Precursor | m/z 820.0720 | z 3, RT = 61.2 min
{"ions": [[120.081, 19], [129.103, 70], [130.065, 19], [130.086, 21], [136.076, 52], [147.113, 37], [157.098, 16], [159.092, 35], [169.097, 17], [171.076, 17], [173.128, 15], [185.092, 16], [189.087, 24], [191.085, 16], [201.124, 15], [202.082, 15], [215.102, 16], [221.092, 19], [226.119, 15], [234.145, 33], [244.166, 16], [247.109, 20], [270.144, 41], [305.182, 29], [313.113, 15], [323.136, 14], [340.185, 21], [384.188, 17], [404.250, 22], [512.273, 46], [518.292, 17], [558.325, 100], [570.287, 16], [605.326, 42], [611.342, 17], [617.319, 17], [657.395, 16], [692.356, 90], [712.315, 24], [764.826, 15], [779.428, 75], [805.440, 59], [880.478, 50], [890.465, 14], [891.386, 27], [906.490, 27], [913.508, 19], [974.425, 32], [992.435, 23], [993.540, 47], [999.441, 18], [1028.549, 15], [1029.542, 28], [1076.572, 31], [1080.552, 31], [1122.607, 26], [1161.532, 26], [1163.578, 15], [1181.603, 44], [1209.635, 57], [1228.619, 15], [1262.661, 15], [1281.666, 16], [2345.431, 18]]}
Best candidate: MSGDLSSNVTVSVTSSTISSNVASK (confidence 99%)
Chemical formula: C99H172N28O42S
Theoretical neutral mass: 2457.1905 Da
Bonds covered: 13 of 24
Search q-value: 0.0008
Neutral mass: 2457.194 Da
Order not shown by the fragments: M1-V9, V11-V13
Fragment matches:
m/z 147.113: y1
m/z 234.145: y2
m/z 305.182: y3
m/z 404.250: y4
m/z 518.292: y5
m/z 605.326: y6
m/z 692.356: y7
m/z 805.440: y8
m/z 906.490: y9
m/z 1080.552: y11
m/z 1181.603: y12
m/z 891.386: b9
m/z 992.435: b10
m/z 129.103: y1-H2O
m/z 130.086: y1-NH3
m/z 1262.661: y13-H2O
m/z 974.425: b10-H2O
m/z 191.085: a2

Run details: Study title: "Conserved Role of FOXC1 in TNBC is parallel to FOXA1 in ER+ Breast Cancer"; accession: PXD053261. The sample derives from Homo sapiens. The sample: strain: Hs578t; material: cells (chromatin lysate); health: triple-negative breast cancer; medium: DMEM/F-12 with 10% FBS; treatment: IgG control pull-down; extract: RIME immunoprecipitation, on-bead tryptic digest. Digestion was done with trypsin. Acquired on Q Exactive HF with HCD.